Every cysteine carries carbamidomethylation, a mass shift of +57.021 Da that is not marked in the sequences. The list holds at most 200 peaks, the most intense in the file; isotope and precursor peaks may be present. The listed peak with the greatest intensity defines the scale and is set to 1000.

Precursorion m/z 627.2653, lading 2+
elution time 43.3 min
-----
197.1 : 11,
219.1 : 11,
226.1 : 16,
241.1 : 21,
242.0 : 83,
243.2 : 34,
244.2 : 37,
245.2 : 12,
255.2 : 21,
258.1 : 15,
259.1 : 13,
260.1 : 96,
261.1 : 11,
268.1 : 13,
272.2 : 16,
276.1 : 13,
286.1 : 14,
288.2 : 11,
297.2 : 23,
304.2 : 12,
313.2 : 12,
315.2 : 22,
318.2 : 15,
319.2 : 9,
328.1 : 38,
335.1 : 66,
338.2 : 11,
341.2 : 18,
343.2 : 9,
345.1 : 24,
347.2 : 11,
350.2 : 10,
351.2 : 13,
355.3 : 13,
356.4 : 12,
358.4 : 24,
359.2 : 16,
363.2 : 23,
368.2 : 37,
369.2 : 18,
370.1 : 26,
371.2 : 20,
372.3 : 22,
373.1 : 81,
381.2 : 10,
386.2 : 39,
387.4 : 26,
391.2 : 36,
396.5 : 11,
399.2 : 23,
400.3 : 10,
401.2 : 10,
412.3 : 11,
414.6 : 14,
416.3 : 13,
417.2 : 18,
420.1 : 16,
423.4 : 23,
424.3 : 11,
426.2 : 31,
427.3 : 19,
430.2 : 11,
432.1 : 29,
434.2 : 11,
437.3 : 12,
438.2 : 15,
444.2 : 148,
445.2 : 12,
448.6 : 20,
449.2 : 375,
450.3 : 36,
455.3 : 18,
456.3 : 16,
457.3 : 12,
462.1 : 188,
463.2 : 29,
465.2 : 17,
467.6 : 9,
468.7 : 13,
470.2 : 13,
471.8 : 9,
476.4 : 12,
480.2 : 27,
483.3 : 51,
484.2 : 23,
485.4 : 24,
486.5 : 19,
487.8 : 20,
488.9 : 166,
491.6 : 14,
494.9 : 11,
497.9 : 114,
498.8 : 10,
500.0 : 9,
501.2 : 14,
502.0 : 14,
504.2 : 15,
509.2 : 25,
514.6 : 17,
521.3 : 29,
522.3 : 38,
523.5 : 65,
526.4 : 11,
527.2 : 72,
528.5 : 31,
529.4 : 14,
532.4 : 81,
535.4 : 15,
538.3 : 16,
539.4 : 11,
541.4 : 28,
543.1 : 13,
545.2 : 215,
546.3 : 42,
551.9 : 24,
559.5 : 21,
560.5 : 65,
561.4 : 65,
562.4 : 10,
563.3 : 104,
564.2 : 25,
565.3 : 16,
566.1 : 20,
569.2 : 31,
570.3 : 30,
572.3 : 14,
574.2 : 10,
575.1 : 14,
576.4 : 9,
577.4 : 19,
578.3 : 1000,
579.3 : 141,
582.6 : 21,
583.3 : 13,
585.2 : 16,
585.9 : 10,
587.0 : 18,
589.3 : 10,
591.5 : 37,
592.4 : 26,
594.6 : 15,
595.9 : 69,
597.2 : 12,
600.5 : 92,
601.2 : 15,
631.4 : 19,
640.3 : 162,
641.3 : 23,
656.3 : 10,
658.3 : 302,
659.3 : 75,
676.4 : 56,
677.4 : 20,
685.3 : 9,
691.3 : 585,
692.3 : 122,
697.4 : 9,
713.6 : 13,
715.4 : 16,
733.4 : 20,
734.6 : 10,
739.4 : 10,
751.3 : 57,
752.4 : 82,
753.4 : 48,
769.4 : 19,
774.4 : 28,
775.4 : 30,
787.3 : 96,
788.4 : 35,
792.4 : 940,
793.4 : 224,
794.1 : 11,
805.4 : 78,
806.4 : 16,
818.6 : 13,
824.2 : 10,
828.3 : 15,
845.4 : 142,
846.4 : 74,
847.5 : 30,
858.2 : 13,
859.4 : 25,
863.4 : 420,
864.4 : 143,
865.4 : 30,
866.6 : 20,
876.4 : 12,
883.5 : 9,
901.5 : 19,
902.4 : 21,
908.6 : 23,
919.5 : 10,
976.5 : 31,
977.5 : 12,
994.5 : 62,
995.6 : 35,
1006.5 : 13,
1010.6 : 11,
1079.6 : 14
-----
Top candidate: DGSMATIENCR - almost certain, 99%
Elemental formula: C47H80N16O20S2
Calculated mass: 1252.5176 Da
Mass error: -1.3 ppm
Share of listed intensity explained: 66%
Bond coverage: 7 of 10
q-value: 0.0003
From protein: Inositol 2-dehydrogenase (mhp150, Q601Q1)
Protein positions: 224-234
Taxon: Mesomycoplasma hyopneumoniae
Precursor neutral mass: 1252.516 Da
Fragment annotation: b3-H2O at 242.0, b3 at 260.1, y2 at 335.1, a4 at 363.2, b4-H2O at 373.1, b4 at 391.2, b5-H2O at 444.2, b5-H2O+i at 445.2, y3 at 449.2, y3+i at 450.3, b5 at 462.1, b5+i at 463.2, y8-H2O²⁺ at 488.9, y8²⁺ at 497.9, y9-H2O²⁺ at 532.4, b6-H2O at 545.2, b6-H2O+i at 546.3, b6 at 563.3, b6+i at 564.2, y4 at 578.3, y4+i at 579.3, b7-H2O at 658.3, b7-H2O+i at 659.3, b7 at 676.4, b7+i at 677.4, y5 at 691.3, y5+i at 692.3, y6-H2O at 774.4, y6-NH3 at 775.4, b8-H2O at 787.3, b8-H2O+i at 788.4, y6 at 792.4, y6+i at 793.4, b8 at 805.4, b8+i at 806.4, y7-H2O at 845.4, y7 at 863.4, y7+i at 864.4, b9-NH3 at 902.4, y8-H2O at 976.5, y8-H2O+i at 977.5, y8 at 994.5, y8+i at 995.6

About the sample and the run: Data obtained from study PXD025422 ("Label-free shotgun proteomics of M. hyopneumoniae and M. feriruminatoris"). Species in the dataset: Mesomycoplasma hyopneumoniae 232 and Mycoplasma feriruminatoris. The sample: strain: 232; material: cells; medium: Hayflick medium without glucose with 0.5% sodium pyruvate; time: 48 h growth. Digestion of the proteins employed trypsin. Note that the data were acquired on LTQ Orbitrap Velos with CID fragmentation. Fragment tolerance: 0.5 m/z.